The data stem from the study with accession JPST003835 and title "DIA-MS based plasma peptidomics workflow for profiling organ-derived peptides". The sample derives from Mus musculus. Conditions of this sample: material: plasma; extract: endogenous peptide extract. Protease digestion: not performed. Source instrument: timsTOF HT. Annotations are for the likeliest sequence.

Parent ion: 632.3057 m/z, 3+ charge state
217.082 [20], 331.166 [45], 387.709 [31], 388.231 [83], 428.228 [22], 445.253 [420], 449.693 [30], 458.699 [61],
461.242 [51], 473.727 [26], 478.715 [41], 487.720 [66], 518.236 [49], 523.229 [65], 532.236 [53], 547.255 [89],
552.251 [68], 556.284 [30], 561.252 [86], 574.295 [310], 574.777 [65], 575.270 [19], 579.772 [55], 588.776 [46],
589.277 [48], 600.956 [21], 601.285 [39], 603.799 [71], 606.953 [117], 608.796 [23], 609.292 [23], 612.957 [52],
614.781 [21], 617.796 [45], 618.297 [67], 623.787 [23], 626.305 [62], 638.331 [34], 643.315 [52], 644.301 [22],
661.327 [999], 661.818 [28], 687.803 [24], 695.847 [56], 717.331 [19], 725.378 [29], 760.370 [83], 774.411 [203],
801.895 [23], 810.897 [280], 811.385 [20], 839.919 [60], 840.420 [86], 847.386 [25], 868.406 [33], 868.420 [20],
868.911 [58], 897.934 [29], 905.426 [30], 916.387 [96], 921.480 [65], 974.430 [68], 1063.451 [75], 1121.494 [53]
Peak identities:
b(7)	661.33
b(8)	774.41
y(15)++ 13C	840.42
y(9)++	561.25
y(9)-H2O++	552.25
b(12)++ 13C	618.30
prec-H2O+++	626.31
y(15)++	839.92
y(9)	1121.49
b(7)-H2O	643.32
b(7)++	331.17
b(12)++	617.80
b(8)++	387.71
b(9)	905.43
b(12)-NH3++	609.29
b(12)-H2O++	608.80
b(7)-NH3	644.30
b(2)	217.08
Putative IDs:
* SEKGTSALMTVELDEER [0.15]
* STSSQLGLMMVTLGMNQP [0.15]
* anything else [0.70]
Different peptides fit this precursor.
Observed mass: 1893.895 Da